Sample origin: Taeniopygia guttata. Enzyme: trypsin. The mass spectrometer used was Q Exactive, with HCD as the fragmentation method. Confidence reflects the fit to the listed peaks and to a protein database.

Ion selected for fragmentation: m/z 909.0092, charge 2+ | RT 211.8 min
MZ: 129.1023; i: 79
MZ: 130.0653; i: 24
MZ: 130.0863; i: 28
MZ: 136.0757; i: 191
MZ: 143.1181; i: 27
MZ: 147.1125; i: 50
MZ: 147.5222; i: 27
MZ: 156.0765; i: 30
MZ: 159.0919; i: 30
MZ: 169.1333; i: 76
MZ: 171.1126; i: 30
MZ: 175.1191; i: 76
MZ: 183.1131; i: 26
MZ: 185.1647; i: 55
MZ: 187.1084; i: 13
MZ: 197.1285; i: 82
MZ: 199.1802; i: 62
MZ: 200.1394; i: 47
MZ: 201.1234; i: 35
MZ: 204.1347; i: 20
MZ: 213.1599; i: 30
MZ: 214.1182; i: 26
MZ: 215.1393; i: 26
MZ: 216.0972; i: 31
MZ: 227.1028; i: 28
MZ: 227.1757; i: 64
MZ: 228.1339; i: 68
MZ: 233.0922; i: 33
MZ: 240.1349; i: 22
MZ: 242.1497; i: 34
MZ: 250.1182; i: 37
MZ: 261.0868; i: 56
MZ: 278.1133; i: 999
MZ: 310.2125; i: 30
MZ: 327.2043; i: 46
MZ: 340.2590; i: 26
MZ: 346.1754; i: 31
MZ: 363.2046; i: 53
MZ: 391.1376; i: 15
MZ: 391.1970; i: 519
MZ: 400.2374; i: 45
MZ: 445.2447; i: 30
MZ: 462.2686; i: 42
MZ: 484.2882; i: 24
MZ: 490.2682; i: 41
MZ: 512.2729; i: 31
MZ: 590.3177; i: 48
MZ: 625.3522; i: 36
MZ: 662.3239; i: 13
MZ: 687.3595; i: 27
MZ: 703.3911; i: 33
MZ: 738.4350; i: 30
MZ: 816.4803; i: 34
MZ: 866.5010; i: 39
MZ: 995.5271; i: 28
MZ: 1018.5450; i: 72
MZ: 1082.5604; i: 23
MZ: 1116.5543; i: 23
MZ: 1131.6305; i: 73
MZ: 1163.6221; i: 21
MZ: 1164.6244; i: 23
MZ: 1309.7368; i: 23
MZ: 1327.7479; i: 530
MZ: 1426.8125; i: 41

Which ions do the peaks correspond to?
147.1125 [y1+]; 590.3177 [y5+]; 703.3911 [y6+]; 816.4803 [y7+]; 1018.5450 [y9+]; 1131.6305 [y10+]; 1327.7479 [y12+]; 1426.8125 [y13+]; 278.1133 [b2+]; 391.1970 [b3+]; 490.2682 [b4+]; 129.1023 [y1-H2O+]; 130.0863 [y1-NH3+]; 1309.7368 [y12-H2O+]; 261.0868 [b2-NH3+]; 250.1182 [a2+]; 363.2046 [a3+]; 462.2686 [a4+]; 169.1333 [internal-VP-CO]; 183.1131 [internal-LS-H2O]; 185.1647 [internal-IV-CO]; 187.1084 [internal-SV]; 197.1285 [internal-VP]; 199.1802 [internal-IL-CO]; 200.1394 [internal-NI-CO]; 201.1234 [internal-LS]; 213.1599 [internal-IV]; 227.1757 [internal-IL]; 228.1339 [internal-NI]; 242.1497 [internal-LQ]; 310.2125 [internal-IVP]; 327.2043 [internal-NIV]; 512.2729 [internal-PVLSD]; 625.3522 [internal-PVLSDI]; 136.0757 [imm Y]

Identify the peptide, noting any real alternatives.
YNIVPVLSDILQESVK
Match probability: 0.99